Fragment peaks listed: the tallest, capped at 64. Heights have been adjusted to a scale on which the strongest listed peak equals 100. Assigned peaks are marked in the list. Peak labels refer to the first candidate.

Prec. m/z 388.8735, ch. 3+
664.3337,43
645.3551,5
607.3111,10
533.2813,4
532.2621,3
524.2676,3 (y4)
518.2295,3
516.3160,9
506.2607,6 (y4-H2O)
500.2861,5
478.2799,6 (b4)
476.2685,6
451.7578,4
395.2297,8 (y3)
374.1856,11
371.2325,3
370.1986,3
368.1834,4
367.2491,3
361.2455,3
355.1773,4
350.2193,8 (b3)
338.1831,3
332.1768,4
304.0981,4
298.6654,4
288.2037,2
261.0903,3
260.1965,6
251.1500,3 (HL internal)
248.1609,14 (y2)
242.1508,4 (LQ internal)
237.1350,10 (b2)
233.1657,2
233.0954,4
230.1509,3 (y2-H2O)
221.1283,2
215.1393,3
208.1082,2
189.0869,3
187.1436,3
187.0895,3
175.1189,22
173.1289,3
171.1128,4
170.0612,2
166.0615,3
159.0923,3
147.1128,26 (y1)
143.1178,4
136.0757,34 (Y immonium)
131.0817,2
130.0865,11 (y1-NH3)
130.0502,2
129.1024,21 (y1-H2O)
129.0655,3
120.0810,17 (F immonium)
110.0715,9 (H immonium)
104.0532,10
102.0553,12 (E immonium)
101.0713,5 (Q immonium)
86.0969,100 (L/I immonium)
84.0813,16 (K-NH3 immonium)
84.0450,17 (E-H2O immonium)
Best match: VHLQYEFTK, near certain, 99%
PTMs: none | Molecular formula: C55H81N13O15 | Matched intensity: 59% | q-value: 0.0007

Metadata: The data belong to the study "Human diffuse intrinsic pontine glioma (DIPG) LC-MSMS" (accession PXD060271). Sample source (organism): Homo sapiens. Proteolysis: trypsin. Instrument: Q Exactive HF (fragmentation by HCD).